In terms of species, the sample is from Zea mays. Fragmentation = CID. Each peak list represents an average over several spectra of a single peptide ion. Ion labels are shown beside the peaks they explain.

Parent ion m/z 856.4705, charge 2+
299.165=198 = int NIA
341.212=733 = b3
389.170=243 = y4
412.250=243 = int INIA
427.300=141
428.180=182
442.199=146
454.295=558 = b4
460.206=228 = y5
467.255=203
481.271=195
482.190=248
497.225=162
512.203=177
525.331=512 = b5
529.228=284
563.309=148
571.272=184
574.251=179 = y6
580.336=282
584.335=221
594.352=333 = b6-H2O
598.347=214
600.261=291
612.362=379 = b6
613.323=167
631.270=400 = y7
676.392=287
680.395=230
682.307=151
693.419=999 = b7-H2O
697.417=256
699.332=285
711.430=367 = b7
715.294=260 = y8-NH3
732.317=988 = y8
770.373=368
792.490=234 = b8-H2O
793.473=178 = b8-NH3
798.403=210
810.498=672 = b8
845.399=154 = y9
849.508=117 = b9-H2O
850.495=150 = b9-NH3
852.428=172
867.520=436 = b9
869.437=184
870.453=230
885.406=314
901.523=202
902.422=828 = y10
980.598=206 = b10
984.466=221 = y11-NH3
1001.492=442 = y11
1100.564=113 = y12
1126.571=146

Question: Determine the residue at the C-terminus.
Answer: That is asparagine (N).

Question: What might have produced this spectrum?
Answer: IINIASVVGLTGNAGQAN, probability 0.99

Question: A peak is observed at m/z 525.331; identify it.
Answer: m/z 525.331 corresponds to b5, i.e. the first 5 residues (IINIA), charge 1+.

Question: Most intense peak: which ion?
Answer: m/z: 693.419 | Ion: b7-H2O | Description: the first 7 residues (IINIASV), charge 1+ after loss of water

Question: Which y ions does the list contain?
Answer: y4, y5, y6, y7, y8, y9, y10, y11 and y12.